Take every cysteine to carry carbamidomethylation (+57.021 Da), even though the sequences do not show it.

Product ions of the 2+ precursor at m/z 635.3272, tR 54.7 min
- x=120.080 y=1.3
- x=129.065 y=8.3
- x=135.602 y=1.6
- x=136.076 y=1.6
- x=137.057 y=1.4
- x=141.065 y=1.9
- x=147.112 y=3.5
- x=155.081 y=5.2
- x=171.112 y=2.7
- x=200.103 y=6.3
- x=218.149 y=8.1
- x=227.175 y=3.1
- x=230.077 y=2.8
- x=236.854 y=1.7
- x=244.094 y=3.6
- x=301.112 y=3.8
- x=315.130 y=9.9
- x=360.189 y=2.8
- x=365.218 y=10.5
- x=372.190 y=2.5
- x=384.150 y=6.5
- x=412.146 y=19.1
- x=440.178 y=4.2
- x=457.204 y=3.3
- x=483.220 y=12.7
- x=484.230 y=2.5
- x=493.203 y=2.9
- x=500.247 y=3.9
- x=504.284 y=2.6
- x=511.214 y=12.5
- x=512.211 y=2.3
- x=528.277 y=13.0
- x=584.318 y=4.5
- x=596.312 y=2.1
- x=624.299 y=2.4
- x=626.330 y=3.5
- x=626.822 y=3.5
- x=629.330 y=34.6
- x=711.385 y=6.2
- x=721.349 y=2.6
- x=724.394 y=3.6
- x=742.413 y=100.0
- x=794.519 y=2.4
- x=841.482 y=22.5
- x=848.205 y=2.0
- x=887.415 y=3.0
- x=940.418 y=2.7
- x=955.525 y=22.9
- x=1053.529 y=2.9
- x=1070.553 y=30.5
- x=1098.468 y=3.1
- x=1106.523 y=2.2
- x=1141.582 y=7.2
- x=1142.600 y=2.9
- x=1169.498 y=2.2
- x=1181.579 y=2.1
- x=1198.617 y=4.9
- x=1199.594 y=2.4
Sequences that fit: {"AGADNVLTYFAK": 0.99}
Precursor error: -0.2 ppm
Protein match: Delta-aminolevulinic acid dehydratase (hemB, A0A0D8FWJ4)
Position in protein: 307-318
Protein's organism: Ferrimicrobium acidiphilum
Stretches of unproven order: none
Fragment ions: 147.112 (y1 +K) | 218.149 (y2 +A) | 365.218 (y3 +F) | 528.277 (y4 +Y) | 629.330 (y5 +T) | 742.413 (y6 +L) | 841.482 (y7 +V) | 955.525 (y8 +N) | 1070.553 (y9 +D) | 1141.582 (y10 +A) | 1198.617 (y11 +G) | 129.065 (b2 +AG) | 200.103 (b3 +A) | 315.130 (b4 +D) | 724.394 (y6-H2O) | 1053.529 (y9-NH3) | 1181.579 (y11-NH3) | 412.146 (b5-NH3) | 511.214 (b6-NH3) | 624.299 (b7-NH3) | 887.415 (b9-H2O) | 1106.523 (b11-NH3) | 626.822 (precursor-NH3²⁺) | 230.077 (internal DN) | 244.094 (internal GAD) | 301.112 (internal ADN) | 483.220 (internal TYFA) | 120.080 (immonium F) | 136.076 (immonium Y)

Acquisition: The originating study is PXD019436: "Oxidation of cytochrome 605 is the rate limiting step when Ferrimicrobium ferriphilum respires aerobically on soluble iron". Organism: Ferrimicrobium acidiphilum DSM 19497. Recorded for this sample: strain: DSM 19497; material: cells. The protein sample was treated with trypsin for digestion. Peptides were fragmented with HCD and the spectra were recorded on Orbitrap Fusion.